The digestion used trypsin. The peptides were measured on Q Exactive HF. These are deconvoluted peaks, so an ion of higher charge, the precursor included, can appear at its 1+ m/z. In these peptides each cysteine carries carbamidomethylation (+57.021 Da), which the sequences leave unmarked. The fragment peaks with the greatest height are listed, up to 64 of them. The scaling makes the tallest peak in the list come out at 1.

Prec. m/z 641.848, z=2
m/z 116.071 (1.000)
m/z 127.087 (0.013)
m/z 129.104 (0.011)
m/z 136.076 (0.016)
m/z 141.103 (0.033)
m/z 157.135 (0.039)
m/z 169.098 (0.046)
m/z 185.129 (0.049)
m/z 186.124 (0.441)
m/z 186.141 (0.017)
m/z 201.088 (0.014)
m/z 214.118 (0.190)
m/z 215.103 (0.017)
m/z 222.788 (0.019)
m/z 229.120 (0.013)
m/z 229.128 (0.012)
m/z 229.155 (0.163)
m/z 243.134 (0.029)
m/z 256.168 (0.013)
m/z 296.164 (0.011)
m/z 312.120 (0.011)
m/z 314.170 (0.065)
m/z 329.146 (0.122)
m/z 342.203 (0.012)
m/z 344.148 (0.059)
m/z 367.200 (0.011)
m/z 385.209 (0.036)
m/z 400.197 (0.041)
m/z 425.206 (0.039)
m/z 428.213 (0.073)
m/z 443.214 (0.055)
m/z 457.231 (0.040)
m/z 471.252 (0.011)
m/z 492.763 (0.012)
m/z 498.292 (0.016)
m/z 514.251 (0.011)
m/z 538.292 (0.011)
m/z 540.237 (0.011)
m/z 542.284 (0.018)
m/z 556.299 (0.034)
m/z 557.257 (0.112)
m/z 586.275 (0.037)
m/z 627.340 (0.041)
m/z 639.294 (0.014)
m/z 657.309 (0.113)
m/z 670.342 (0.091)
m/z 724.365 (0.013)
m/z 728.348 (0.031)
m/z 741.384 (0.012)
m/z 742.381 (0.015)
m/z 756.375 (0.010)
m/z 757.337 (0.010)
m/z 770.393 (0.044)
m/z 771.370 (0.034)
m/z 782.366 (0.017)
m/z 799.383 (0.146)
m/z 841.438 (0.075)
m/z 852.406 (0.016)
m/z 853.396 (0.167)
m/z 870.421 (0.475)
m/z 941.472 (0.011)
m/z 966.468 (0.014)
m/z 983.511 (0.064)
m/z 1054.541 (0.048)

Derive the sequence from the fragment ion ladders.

The precursor is at m/z 641.848, its charge is 2+, and its neutral mass is 1281.681 Da.

In the b series, reading runs from the N-terminus and begins at a proton (1.007):
b2 214.118: +213.111 = a gap that may be G + R, or N + V (this step gives no order)
b3 329.146: +115.028 = D
b4 428.213: +99.067 = V
b5 557.257: +129.044 = E
b6 670.342: +113.085 = L/I
b7 799.383: +129.041 = E
b8 870.421: +71.038 = A
b9 983.511: +113.090 = L/I
b10 1054.541: +71.030 = A
Remainder from the last b ion to MH+ minus water: 210.14 = a gap that may be L/I + P (this step gives no order)

The steps fix <gap 213.111>DVELEALA<gap 210.14>, where a mass stands for residues that they leave open. Any L could be I.

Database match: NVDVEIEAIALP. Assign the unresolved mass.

The gap of 213.111 is NV, calculated 213.111.
The gap of 210.14 is LP, calculated 210.137.
Whole peptide: calculated 1281.682 Da, measured 1281.681.

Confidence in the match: 0.99
Peaks accounted for:
116.071: y1+
229.155: y2+
214.118: b2+
329.146: b3+
428.213: b4+
557.257: b5+
670.342: b6+
799.383: b7+
870.421: b8+
983.511: b9+
1054.541: b10+
312.120: b3-NH3+
852.406: b8-H2O+
853.396: b8-NH3+
186.124: a2+
157.135: internal AI-CO
185.129: internal AI
201.088: internal EA
215.103: internal VD
229.120: internal VE
243.134: internal EI
314.170: internal VDV
342.203: internal VEI
344.148: internal DVE
385.209: internal EAIA
443.214: internal VDVE
457.231: internal DVEI